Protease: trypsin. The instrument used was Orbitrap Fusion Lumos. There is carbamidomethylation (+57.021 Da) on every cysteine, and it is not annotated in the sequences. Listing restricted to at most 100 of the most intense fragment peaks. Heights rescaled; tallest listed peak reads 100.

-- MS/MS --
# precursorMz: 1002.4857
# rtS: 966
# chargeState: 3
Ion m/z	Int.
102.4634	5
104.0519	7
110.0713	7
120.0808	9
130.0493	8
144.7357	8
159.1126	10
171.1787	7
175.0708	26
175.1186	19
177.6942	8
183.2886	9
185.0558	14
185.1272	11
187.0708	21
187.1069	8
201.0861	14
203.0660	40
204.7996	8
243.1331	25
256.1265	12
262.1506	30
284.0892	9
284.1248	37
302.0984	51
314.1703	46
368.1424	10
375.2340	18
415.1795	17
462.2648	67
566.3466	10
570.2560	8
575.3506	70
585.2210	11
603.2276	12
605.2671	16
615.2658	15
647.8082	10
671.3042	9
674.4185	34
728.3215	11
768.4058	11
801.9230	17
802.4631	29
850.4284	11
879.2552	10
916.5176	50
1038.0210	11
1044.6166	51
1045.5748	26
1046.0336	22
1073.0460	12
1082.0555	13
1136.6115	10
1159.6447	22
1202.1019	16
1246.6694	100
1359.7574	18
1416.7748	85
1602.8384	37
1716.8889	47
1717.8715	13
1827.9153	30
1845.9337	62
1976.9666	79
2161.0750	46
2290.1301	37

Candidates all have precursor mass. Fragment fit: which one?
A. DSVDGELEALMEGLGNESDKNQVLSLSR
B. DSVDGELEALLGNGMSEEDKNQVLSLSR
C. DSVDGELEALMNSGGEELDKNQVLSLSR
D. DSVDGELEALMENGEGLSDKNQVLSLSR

Candidate D, DSVDGELEALMENGEGLSDKNQVLSLSR.

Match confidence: very high, 99%
Marked peaks: 104.05: M immonium, 159.11: int. SV-CO, 175.07: a2, 175.12: y1, 185.06: b2-H2O, 185.13: int. AL, 187.07: int. GE, 187.11: int. SV, 201.09: int. EA, 203.07: b2, 243.13: int. EL, 262.15: y2, 284.09: int. DGE-H2O, 284.12: b3-H2O, 302.10: int. DGE, 314.17: int. LEA, 375.23: y3, 415.18: int. DGEL, 462.26: y4, 575.35: y5, 585.22: b6-H2O, 603.23: b6, 674.42: y6, 801.92: y15^2, 850.43: y16-NH3^2, 916.52: y8, 1044.62: y9, 1159.64: y10, 1202.10: y22^2, 1246.67: y11, 1359.76: y12, 1416.77: y13, 1602.84: y15, 1716.89: y16, 1827.92: y17-H2O, 1845.93: y17, 1976.97: y18, 2161.08: y20, 2290.13: y21